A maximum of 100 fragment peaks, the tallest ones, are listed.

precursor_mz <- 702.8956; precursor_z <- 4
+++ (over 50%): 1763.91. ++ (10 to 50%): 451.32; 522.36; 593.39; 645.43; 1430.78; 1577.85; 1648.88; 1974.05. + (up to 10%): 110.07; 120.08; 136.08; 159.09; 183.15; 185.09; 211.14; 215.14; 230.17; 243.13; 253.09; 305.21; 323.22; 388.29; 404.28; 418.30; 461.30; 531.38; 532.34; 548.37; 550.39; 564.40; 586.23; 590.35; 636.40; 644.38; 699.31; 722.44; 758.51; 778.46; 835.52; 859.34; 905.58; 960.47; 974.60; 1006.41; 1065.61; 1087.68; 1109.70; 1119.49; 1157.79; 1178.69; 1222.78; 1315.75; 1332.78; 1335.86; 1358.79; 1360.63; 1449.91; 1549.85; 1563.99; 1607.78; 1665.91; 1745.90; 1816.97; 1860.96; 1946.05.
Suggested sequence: [TMTpro]-VGALIFC[Carbamidomethyl]LHDFADPLLEAAK[TMTpro] (confident, 99%)
Mods: a TMTpro tag on the N-terminus, carbamidomethylation on C7 and a TMTpro tag on K20 | Formula: C118[13C]14H208N26[15N]4O34S | Monoisotopic mass: 2807.5541 Da | Error: -0.3 ppm | Share of listed intensity explained: 83% | Residues whose order the peaks leave open: none
Marked peaks: immonium H = 110.07, immonium F = 120.08, int PL-CO = 183.15, int PL = 211.14, int LE-CO = 215.14, int LE = 243.13, int HD = 253.09, cleaved tag = 305.21, b1 = 404.28, y1 = 451.32, b2 = 461.30, y2 = 522.36, b3 = 532.34, y3 = 593.39, b4 = 645.43, y4 = 722.44, b5 = 758.51, y5 = 835.52, b6 = 905.58, b7 = 1065.61, b8 = 1178.69, b9 = 1315.75, b10 = 1430.78, a11 = 1549.85, b11 = 1577.85, b12 = 1648.88, b13-H2O = 1745.90, b13 = 1763.91, b14 = 1860.96, a15 = 1946.05, b15 = 1974.05

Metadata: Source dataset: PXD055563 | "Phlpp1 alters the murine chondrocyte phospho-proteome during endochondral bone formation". The biological material was derived from Mus musculus. Conditions of this sample: material: chondrocytes; extract: total protein (unenriched); fraction: 08. Digestion of the proteins employed trypsin. Spectra were acquired on Orbitrap Fusion Lumos.